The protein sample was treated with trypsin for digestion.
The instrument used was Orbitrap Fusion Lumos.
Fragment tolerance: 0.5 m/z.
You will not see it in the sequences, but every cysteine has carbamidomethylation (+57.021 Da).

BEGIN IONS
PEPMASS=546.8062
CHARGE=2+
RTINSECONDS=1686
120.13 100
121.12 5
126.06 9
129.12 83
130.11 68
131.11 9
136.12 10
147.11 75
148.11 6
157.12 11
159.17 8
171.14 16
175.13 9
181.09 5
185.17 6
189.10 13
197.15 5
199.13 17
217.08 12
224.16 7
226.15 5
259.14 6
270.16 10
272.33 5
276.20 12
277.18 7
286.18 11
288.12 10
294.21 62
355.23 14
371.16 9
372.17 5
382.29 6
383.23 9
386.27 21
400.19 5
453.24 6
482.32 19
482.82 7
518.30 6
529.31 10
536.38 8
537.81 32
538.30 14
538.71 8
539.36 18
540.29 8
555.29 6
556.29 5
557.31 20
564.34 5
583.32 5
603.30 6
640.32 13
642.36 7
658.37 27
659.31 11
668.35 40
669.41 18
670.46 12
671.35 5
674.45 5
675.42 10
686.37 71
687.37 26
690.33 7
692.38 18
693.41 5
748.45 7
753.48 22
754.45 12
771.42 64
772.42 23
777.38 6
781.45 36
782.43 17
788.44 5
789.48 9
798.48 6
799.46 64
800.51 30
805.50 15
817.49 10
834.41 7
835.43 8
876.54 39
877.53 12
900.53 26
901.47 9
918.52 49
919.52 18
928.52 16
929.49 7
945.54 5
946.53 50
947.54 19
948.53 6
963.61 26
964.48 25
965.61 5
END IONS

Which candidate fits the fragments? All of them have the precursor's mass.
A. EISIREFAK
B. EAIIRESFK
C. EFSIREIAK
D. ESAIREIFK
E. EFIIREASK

Choice D, ESAIREIFK.

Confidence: 99%
Assigned peaks:
* 120.13 = imm. F
* 129.12 = y1-H2O
* 147.11 = y1
* 189.10 = a2
* 199.13 = b2-H2O
* 217.08 = b2
* 270.16 = b3-H2O
* 276.20 = y2-H2O
* 288.12 = b3
* 294.21 = y2
* 383.23 = b4-H2O
* 482.32 = y8^2
* 518.30 = y4-H2O
* 529.31 = a5
* 536.38 = y4
* 537.81 = p-H2O^2
* 539.36 = b5-H2O
* 557.31 = b5
* 658.37 = a6
* 668.35 = b6-H2O
* 669.41 = b6-H2O isotope
* 674.45 = y5-H2O
* 675.42 = y5-NH3
* 686.37 = b6
* 687.37 = b6 isotope
* 692.38 = y5
* 693.41 = y5 isotope
* 781.45 = b7-H2O
* 788.44 = y6-NH3
* 799.46 = b7
* 800.51 = b7 isotope
* 805.50 = y6
* 876.54 = y7
* 877.53 = y7 isotope
* 928.52 = b8-H2O
* 945.54 = y8-H2O
* 946.53 = b8
* 947.54 = b8 isotope
* 963.61 = y8